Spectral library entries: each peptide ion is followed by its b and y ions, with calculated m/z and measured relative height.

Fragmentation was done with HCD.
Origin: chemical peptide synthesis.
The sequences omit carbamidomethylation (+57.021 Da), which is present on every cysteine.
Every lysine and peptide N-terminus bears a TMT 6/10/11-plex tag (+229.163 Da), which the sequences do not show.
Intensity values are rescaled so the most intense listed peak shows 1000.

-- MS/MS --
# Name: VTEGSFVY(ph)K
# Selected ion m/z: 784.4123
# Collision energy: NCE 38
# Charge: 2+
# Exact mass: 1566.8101
No.	mass	I(rel)	ion
1	329.239	1000	b1
2	376.276	530	y1
3	430.286	410	b2
4	559.329	500	b3
5	616.350	220	b4
6	619.305	560	y2
7	620.297	150	y8++
8	703.382	380	b5
9	718.374	230	y3
10	850.451	320	b6
11	865.442	230	y4
12	949.519	240	b7
13	952.474	110	y5
14	1009.496	270	y6
15	1138.538	40	y7
16	1192.549	70	b8
17	1239.586	200	y8

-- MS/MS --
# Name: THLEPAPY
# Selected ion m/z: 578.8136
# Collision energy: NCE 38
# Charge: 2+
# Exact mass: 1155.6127
No.	mass	I(rel)	ion
1	182.081	20	y1
2	279.134	1000	y2
3	331.218	70	b1
4	350.171	30	y3
5	355.705	200	b4++
6	404.232	260	b5++
7	439.750	30	b6++
8	447.224	20	y4
9	468.277	360	b2
10	581.361	190	b3
11	710.403	380	b4
12	807.456	90	b5
13	878.493	150	b6

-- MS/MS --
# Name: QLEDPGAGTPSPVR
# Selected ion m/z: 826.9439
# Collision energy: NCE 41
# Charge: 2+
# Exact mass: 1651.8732
No.	mass	I(rel)	ion
1	175.119	120	y1
2	358.229	320	b1
3	371.240	50	y3
4	471.313	110	b2
5	555.325	90	y5
6	600.355	130	b3
7	656.373	10	y6
8	713.394	30	y7
9	715.382	470	b4
10	784.431	20	y8
11	841.453	30	y9
12	869.457	50	b6
13	938.505	1000	y10
14	940.494	70	b7
15	997.515	30	b8
16	1053.532	20	y11
17	1098.563	20	b9
18	1182.575	20	y12
19	1295.659	20	y13

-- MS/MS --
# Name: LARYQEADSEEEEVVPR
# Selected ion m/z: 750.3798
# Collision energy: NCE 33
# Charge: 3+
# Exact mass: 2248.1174
No.	mass	I(rel)	ion
1	175.119	440	y1
2	186.124	40	y3++
3	272.172	800	y2
4	285.700	190	b3++
5	343.254	220	b1
6	367.232	60	b4++
7	371.240	220	y3
8	414.291	170	b2
9	431.261	70	b5++
10	470.309	470	y4
11	495.782	210	b6++
12	531.301	90	b7++
13	570.393	50	b3
14	588.814	1000	b8++
15	599.351	330	y5
16	632.330	190	b9++
17	696.852	460	b10++
18	728.394	350	y6
19	733.456	120	b4
20	761.373	610	b11++
21	825.894	620	b12++
22	857.436	280	y7
23	890.415	570	b13++
24	918.424	10	y15++
25	939.950	90	b14++
26	953.943	50	y16++
27	986.479	140	y8
28	989.484	20	b15++
29	990.557	60	b6
30	1038.010	70	b16++
31	1061.594	20	b7
32	1073.511	570	y9
33	1176.621	120	b8
34	1188.538	160	y10
35	1259.575	180	y11
36	1263.653	30	b9
37	1388.618	80	y12
38	1392.696	50	b10
39	1516.676	30	y13
40	1521.738	30	b11
41	1650.781	30	b12
42	1679.740	50	y14
43	1779.823	30	b13

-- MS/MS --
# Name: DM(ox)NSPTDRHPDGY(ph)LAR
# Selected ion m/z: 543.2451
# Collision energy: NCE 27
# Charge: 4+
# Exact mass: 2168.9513
No.	mass	I(rel)	ion
1	175.119	30	y1
2	345.197	40	b1
3	359.240	10	y3
4	388.849	110	y9+++
5	427.191	30	y10+++
6	433.870	20	b9+++
7	436.189	840	y7++
8	492.233	100	b2
9	493.224	300	y12+++
10	504.563	130	b11+++
11	522.235	90	y13+++
12	581.772	60	b8++
13	582.769	50	y9++
14	604.580	30	b13+++
15	606.275	210	b3
16	609.261	30	y15+++
17	640.283	50	y10++
18	650.301	530	b9++
19	659.291	110	y5
20	665.954	10	b15+++
21	690.806	140	y11++
22	693.307	100	b4
23	739.333	1000	y12++
24	774.318	40	y6
25	782.849	30	y13++
26	871.371	20	y7
27	1006.435	10	b7

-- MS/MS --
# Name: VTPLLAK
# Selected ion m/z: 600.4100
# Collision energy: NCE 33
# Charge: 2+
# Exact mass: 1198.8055
No.	mass	I(rel)	ion
1	329.239	950	b1
2	376.276	380	y1
3	385.771	30	y5++
4	430.286	1000	b2
5	436.294	70	y6++
6	447.313	380	y2
7	560.397	240	y3
8	640.423	170	b4
9	673.481	70	y4
10	753.507	150	b5
11	770.534	920	y5
12	824.544	100	b6
13	871.581	540	y6

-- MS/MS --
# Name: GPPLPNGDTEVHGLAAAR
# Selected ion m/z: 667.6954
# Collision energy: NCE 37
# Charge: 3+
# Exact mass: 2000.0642
No.	mass	I(rel)	ion
1	175.119	110	y1
2	246.156	30	y2
3	287.192	250	b1
4	317.193	30	y3
5	348.201	350	y7++
6	384.244	210	b2
7	388.230	90	y4
8	397.735	70	y8++
9	481.297	20	b3
10	501.314	90	y5
11	512.780	60	y10++
12	558.336	590	y6
13	594.381	1000	b4
14	598.805	20	y12++
15	655.826	30	y13++
16	695.395	460	y7
17	704.352	80	y14++
18	722.375	20	b12++
19	750.886	20	b13++
20	794.463	150	y8
21	805.477	50	b6
22	857.947	40	y17++
23	862.498	30	b7
24	923.506	80	y9
25	977.525	80	b8
26	1024.553	60	y10
27	1078.573	20	b9
28	1139.580	20	y11
29	1196.602	50	y12
30	1207.616	70	b10
31	1306.684	40	b11
32	1310.645	40	y13
33	1407.698	40	y14